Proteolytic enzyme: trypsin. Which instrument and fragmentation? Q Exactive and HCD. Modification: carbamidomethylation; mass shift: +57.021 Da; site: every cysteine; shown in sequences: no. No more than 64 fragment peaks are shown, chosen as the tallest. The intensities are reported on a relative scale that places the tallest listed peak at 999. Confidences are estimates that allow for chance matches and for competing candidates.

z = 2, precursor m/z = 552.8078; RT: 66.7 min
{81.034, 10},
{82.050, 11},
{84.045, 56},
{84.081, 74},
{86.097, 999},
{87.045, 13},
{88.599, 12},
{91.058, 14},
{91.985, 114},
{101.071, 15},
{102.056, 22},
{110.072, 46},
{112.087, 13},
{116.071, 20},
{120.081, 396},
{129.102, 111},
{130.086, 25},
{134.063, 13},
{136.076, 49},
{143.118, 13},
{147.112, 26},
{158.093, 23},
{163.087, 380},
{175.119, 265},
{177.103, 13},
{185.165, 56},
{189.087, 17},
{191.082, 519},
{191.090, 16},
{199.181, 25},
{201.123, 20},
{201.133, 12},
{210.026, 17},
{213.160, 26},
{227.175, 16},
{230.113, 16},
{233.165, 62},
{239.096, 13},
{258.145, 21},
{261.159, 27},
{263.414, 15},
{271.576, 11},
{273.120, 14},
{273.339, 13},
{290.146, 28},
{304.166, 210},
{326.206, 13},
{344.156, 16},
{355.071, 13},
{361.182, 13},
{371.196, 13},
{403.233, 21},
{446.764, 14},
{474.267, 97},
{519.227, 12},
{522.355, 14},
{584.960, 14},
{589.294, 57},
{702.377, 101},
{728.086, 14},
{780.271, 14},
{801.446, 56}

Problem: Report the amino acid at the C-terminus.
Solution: That is arginine (R).

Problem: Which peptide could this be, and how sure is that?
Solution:
#1 [+43.0058]-FIVLDIADR (confidence 90%)

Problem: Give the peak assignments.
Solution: 86.097: immonium L/I | 112.087: immonium R-NH3 | 120.081: immonium F | 158.093: y1-NH3 | 163.087: a1 | 175.119: y1 | 185.165: internal-IV-CO | 191.082: b1 | 213.160: internal-IV | 273.120: y2-NH3 | 290.146: y2 | 304.166: b2 | 344.156: y3-NH3 | 361.182: y3 | 403.233: b3 | 474.267: y4 | 589.294: y5 | 702.377: y6 | 801.446: y7

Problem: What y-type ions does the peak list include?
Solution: y1, y2, y3, y4, y5, y6 and y7.

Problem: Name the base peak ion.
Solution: What appears at m/z 86.097 is immonium L/I, namely the immonium ion of leucine or isoleucine.

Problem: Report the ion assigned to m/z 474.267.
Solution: m/z 474.267 represents y4, namely the last 4 residues (IADR), charge 1+.

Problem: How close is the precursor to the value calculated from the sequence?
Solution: Compared with the calculated m/z (552.8060), the error amounts to +3.2 ppm.